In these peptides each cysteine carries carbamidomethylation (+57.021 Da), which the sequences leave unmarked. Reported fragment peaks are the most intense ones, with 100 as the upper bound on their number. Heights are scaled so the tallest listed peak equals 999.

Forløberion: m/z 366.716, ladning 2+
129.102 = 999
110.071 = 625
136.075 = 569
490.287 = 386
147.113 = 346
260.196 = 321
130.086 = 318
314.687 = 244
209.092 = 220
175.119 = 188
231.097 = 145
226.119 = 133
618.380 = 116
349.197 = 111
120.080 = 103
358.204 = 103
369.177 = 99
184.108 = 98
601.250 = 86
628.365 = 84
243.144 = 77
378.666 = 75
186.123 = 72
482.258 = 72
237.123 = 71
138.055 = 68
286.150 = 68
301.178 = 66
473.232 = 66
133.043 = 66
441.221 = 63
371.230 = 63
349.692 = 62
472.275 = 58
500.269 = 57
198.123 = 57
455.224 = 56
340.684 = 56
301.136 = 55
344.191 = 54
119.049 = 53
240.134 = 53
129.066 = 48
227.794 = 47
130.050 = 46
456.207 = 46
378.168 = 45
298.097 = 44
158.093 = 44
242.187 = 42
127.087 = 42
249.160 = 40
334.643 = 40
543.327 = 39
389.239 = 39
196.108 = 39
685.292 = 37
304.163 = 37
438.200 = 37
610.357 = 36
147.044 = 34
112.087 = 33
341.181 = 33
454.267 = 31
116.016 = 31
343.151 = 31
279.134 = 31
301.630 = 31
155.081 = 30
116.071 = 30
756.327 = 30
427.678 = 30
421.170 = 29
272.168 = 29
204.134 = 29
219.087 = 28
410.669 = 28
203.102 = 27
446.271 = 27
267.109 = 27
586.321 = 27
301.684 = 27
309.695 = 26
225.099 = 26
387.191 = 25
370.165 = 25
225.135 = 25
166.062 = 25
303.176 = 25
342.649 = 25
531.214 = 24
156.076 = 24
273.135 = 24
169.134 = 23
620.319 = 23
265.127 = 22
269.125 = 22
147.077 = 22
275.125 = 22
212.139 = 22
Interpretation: KGGETIK
How sure: about even
Neutral mass: 731.417 Da
Annotation: {"y1-H2O": 129.102, "y1-NH3": 130.086, "y1": 147.113, "b2": 186.123, "b3-H2O": 225.135, "b3-NH3": 226.119, "b5^2": 237.123, "y2-H2O": 242.187, "b3": 243.144, "y2": 260.196, "p-NH3^2": 358.204, "b5-H2O": 455.224, "b5-NH3": 456.207, "y4-H2O": 472.275, "b5": 473.232, "y4": 490.287, "b6": 586.321}

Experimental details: This sample is of Mus musculus origin. The digest was prepared with trypsin. Run on Orbitrap Exploris 480, fragmented with HCD.